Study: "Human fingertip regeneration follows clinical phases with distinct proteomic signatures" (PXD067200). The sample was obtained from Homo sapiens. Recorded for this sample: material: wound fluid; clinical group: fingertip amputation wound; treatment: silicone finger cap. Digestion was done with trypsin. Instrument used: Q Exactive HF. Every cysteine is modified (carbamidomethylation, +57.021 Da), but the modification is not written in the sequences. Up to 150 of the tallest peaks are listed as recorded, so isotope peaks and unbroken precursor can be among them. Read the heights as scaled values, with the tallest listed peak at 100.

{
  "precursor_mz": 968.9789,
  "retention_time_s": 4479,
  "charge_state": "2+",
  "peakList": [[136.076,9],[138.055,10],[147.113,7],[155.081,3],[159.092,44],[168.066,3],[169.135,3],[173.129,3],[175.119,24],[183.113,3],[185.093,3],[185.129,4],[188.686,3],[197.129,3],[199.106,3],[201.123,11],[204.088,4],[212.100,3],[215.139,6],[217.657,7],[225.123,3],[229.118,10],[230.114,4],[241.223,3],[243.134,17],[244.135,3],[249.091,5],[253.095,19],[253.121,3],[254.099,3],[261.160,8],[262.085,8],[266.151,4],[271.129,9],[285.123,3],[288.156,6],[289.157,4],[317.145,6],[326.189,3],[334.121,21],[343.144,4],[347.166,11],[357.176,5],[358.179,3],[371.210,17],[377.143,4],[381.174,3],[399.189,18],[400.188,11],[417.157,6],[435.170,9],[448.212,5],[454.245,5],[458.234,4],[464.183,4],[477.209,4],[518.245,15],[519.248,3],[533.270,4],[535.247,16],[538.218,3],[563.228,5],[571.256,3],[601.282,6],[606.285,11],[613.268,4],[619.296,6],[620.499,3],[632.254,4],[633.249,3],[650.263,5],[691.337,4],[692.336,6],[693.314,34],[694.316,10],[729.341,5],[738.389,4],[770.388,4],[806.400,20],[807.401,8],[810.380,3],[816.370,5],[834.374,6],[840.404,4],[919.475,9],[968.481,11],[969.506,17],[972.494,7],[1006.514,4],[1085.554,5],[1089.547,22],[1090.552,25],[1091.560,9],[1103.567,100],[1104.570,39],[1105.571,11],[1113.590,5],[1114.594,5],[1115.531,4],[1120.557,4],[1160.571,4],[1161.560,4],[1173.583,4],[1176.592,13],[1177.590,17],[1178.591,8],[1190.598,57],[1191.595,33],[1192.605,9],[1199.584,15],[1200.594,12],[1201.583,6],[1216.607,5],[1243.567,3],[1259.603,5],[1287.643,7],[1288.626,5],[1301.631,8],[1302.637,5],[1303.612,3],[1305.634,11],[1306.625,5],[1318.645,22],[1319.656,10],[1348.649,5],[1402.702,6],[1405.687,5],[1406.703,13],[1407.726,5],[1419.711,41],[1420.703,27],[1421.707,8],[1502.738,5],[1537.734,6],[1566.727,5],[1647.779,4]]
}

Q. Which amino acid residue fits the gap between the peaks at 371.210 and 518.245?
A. Observed 147.035, residue mass 147.035, matched to methionine (M) with oxidation.

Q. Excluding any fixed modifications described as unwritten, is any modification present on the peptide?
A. Yes, oxidation on M4.

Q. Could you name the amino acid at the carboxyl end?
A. Arginine, written R.

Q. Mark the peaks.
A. y1 +R = 175.119; y3 +GD = 347.166; y4 +T = 448.212; y5 +S = 535.247; y6 +A = 606.285; y7 +S = 693.314; y8 +L = 806.400; y9 +L = 919.475; y10 +S = 1006.514; y11 +P = 1103.567; y12 +S = 1190.598; y13 +Q = 1318.645; y14 +T = 1419.711; y15 +M(ox) = 1566.727; b2 +AI = 185.129; b3 +W = 371.210; b4 +M(ox) = 518.245; b5 +T = 619.296; b7 +QS = 834.374; b13 = 1402.702; b16 +STG = 1647.779; y11-H2O = 1085.554; y12-NH3 = 1173.583; y13-NH3 = 1301.631; y15-CH4SO = 1502.738; b4-CH4SO = 454.245; b5-H2O = 601.282; b6-H2O = 729.341; b7-H2O = 816.370; internal-SL-CO = 173.129; internal-SL-H2O = 183.113; internal-SP = 185.093; internal-SL = 201.123; internal-TQ-H2O = 212.100; internal-TQ = 230.114; internal-M(ox)T = 249.091; internal-TQS = 317.145; internal-WM(ox) = 334.121; internal-WM(ox)T-H2O = 417.157; internal-WM(ox)T = 435.170; internal-M(ox)TQS = 464.183; internal-WM(ox)TQ = 563.228; W immonium = 159.092; b4 iso1 = 519.248; y7 iso1 = 694.316; y8 iso1 = 807.401; y11 iso1 = 1104.570; y11 iso2 = 1105.571; y12 iso1 = 1191.595; y12 iso2 = 1192.605; y13-NH3 iso1 = 1302.637; y13 iso1 = 1319.656; y14 iso1 = 1420.703; y14 iso2 = 1421.707

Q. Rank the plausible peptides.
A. AIWM(ox)TQSPSLLSASTGDR [very strong]